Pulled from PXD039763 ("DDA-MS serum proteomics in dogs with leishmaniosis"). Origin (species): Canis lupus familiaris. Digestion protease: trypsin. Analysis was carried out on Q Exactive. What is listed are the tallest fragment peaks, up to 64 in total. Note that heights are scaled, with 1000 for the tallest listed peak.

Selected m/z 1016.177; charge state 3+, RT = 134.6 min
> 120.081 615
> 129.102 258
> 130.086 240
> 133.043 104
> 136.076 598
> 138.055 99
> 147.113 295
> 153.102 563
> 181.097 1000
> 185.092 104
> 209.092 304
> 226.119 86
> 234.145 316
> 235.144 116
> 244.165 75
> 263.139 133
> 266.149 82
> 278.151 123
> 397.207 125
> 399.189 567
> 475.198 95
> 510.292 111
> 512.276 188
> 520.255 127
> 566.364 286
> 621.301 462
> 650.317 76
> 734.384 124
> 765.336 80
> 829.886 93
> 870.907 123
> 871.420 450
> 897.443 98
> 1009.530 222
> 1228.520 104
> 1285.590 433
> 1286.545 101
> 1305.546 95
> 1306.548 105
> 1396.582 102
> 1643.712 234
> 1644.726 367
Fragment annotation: 147.11 y1 +K, 520.26 y4 +C(cam)NV, 621.30 y5 +T, 734.38 y6 +I, 897.44 y7 +Y, 1285.59 y11, 263.14 b2 +YV, 650.32 b6, 1009.53 b9 +VFL, 129.10 y1-H2O, 130.09 y1-NH3, 1396.58 y12-NH3, 235.14 a2, 399.19 internal PSVD, 475.20 internal TC(cam)NV, 120.08 imm. F, 133.04 imm. C(cam), 136.08 imm. Y
Matches:
#1 YVATSQVFLPSVDIIQGSDEYITC(cam)NVK | highly likely
Chemical formula: C136H212N32O45S
Calculated monoisotopic mass: 3045.5005 Da
Bonds covered: 9 of 26
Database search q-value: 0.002
Measured neutral mass: 3045.509 Da